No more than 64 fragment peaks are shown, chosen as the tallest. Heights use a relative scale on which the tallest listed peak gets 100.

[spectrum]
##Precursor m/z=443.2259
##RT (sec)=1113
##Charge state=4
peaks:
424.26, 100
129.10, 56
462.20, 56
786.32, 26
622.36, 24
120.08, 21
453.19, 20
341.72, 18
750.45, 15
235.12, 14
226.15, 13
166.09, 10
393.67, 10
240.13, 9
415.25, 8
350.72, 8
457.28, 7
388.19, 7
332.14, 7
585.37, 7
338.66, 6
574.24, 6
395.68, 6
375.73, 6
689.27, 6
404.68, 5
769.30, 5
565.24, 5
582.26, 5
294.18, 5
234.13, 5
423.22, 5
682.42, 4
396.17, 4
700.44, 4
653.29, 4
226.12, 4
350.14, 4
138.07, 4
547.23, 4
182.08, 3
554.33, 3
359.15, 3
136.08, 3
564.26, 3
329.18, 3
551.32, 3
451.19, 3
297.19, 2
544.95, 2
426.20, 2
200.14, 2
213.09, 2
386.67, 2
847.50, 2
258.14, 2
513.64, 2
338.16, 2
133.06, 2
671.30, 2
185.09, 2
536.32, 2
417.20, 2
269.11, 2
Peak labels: 166.09 y1+ +F, 294.18 y2+ +K, 423.22 y3+ +E, 551.32 y4+ +K, 622.36 y5+ +A, 750.45 y6+ +K, 375.73 y6++, 847.50 y7+ +P, 424.26 y7++, 544.95 y14+++, 235.12 b2+ +HP, 350.14 b3+ +D, 451.19 b4+ +T, 565.24 b5+ +N, 404.68 b7++ +KD, 462.20 b8++ +D, 415.25 y7-H2O++, 332.14 b3-H2O+, 547.23 b5-H2O+, 338.16 b6-H2O++, 338.66 b6-NH3++, 395.68 b7-H2O++, 396.17 b7-NH3++, 453.19 b8-H2O++, 185.09 int. PD-CO, 200.14 int. KA, 213.09 int. PD, 226.15 int. PK, 240.13 int. KE-H2O, 258.14 int. KE, 297.19 int. PKA, 329.18 int. AKE, 359.15 int. KDD, 457.28 int. KAKE, 554.33 int. PKAKE, 671.30 int. PDTNKD, 682.42 int. PKAKEK, 120.08 F immonium
Ranked matches: {"HPDTNKDDPKAKEKF": "99%"}
Mods: none; Precursor error: +0.0 ppm; Matched intensity: 67%; From protein: DnaJ homolog subfamily A member 3, mitochondrial (DNAJA3, Q96EY1); Residues: 121-135; Species: Homo sapiens; Observed mass: 1768.874 Da; Residues the ladder does not order: K6-D7

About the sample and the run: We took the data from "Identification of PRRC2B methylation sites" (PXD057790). Sample origin: Homo sapiens. The protein sample was treated with chymotrypsin for digestion. These are HCD spectra acquired on Q Exactive.